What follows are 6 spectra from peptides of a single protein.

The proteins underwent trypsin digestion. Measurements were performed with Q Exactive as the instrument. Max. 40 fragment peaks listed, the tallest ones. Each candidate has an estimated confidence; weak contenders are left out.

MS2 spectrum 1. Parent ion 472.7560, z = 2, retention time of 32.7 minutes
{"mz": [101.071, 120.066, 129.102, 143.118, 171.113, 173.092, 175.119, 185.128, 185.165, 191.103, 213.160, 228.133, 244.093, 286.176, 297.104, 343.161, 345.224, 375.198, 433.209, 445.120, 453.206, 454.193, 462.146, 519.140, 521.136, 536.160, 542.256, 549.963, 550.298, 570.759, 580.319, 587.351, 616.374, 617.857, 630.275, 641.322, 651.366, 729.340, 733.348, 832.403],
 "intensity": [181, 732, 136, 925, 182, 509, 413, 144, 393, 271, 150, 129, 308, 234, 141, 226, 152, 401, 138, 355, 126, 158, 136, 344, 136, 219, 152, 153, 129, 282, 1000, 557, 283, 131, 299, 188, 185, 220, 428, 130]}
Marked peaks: 120.066 = y1+ +T; 191.103 = y2+ +A; 171.113 = b2+ +GI; 542.256 = b6+; 641.322 = b7+ +V; 173.092 = y2-H2O+; 286.176 = y3-H2O+; 143.118 = a2+; 228.133 = internal AGV; 244.093 = internal DAG; 343.161 = internal DAGV; 101.071 = Q immonium
ID: GIQDAGVIAT
Confidence: very strong
Also possible: none

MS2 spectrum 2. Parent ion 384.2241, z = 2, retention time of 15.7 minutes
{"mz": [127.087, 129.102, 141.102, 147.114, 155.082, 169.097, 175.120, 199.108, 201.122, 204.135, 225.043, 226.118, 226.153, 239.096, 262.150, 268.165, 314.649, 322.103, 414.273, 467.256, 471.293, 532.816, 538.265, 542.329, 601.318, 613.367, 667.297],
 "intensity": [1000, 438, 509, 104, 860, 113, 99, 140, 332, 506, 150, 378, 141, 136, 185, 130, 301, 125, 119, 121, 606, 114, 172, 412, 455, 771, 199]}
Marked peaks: 147.114 = y1+ +K; 204.135 = y2+ +G; 414.273 = y4+ +PL; 471.293 = y5+ +G; 542.329 = y6+ +A; 613.367 = y7+ +A; 155.082 = b2+ +GP; 226.118 = b3+ +A; 129.102 = y1-H2O+; 127.087 = a2+; 141.102 = internal PA-CO; 169.097 = internal PA; 268.165 = internal GPL
ID: GPAAGPLGK
Confidence: very strong
Also possible: none

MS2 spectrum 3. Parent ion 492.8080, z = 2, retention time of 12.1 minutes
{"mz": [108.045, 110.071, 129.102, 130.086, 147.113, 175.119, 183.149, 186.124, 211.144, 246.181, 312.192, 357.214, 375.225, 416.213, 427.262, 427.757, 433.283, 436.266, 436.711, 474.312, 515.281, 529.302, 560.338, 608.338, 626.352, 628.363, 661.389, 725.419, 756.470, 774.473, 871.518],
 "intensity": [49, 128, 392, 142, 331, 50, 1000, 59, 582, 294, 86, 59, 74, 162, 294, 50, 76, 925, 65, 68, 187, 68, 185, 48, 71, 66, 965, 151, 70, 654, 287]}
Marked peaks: 147.113 = y1+ +K; 246.181 = y2+ +V; 375.225 = y3+ +E; 560.338 = y5+ +GK; 661.389 = y6+ +T; 774.473 = y7+ +L; 871.518 = y8+ +P; 436.266 = y8++; 211.144 = b2+ +LP; 129.102 = y1-H2O+; 130.086 = y1-NH3+; 357.214 = y3-H2O+; 427.262 = y8-H2O++; 427.757 = y8-NH3++; 183.149 = a2+; 186.124 = internal GK; 312.192 = internal PLT; 416.213 = internal TGKE; 626.352 = internal PLTGKE
ID: LPLTGKEVK
Confidence: very strong
Also possible: none

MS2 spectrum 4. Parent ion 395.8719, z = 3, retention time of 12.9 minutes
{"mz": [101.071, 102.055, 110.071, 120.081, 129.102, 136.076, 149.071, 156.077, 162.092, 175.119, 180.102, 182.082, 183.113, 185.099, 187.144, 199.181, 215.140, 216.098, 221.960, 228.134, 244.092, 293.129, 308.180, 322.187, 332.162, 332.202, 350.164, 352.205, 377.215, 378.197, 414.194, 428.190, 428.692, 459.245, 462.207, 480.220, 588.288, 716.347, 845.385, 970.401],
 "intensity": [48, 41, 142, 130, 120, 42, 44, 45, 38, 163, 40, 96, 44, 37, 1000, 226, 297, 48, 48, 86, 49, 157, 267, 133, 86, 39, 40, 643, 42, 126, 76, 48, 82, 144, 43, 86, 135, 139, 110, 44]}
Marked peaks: 175.119 = y1+ +R; 322.187 = y2+ +F; 459.245 = y3+ +H; 588.288 = y4+ +E; 716.347 = y5+ +Q; 845.385 = y6+ +E; 480.220 = y7++ +N; 350.164 = y5-NH3++; 414.194 = y6-H2O++; 199.181 = a2+; 101.071 = Q immonium; 102.055 = E immonium; 110.071 = H immonium; 120.081 = F immonium
ID: ILNEQEHFR
Confidence: very strong
Also possible: none

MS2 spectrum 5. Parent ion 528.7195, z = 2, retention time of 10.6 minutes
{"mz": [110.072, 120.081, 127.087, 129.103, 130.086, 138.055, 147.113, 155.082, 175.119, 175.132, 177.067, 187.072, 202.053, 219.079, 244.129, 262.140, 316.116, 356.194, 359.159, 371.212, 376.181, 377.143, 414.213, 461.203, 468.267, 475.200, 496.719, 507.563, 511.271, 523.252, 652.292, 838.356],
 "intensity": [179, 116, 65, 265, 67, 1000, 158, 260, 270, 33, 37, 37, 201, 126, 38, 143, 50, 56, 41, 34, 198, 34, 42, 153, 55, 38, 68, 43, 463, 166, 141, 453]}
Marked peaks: 147.113 = y1+ +K; 262.140 = y2+ +D; 376.181 = y3+ +N; 523.252 = y4+ +F; 652.292 = y5+ +E; 838.356 = y7+ +GE; 219.079 = b2+ +AM[+15.9949]; 129.103 = y1-H2O+; 130.086 = y1-NH3+; 244.129 = y2-H2O+; 359.159 = y3-NH3+; 155.082 = b2-CH4SO+; 496.719 = precursor-CH4SO++; 316.116 = internal GEE; 377.143 = internal FND; 120.081 = F immonium
ID: AM[+15.9949]GEEFNDK
Confidence: very strong
Also possible: none

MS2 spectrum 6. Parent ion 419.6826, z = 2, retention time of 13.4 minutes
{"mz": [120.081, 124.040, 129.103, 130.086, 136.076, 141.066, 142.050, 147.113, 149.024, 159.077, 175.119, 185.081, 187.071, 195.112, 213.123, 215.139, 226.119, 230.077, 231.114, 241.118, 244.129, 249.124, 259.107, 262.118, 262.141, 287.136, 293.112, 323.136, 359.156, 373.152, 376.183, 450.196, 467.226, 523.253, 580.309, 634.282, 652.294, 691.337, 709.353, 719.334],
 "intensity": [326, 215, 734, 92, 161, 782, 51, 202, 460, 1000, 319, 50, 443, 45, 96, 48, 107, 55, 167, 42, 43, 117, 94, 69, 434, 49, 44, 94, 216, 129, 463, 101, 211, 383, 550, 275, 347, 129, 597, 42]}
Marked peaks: 147.113 = y1+ +K; 262.141 = y2+ +D; 376.183 = y3+ +N; 523.253 = y4+ +F; 652.294 = y5+ +E; 187.071 = b2+ +GE; 129.103 = y1-H2O+; 130.086 = y1-NH3+; 244.129 = y2-H2O+; 359.156 = y3-NH3+; 634.282 = y5-H2O+; 159.077 = a2+; 230.077 = internal ND; 262.118 = internal FN; 120.081 = F immonium
ID: GEEFNDK
Confidence: very strong
Also possible: none

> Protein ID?
Probable beta-glucosidase A (bglA, Q4WJJ3, Aspergillus fumigatus).

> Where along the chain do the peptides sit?
AMGEEFNDK (138-146), GEEFNDK (140-146), GPAAGPLGK (153-161), GIQDAGVIAT (189-198), ILNEQEHFR (203-211), LPLTGKEVK (420-428).

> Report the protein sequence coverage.
Coverage 5% (46/873 residues).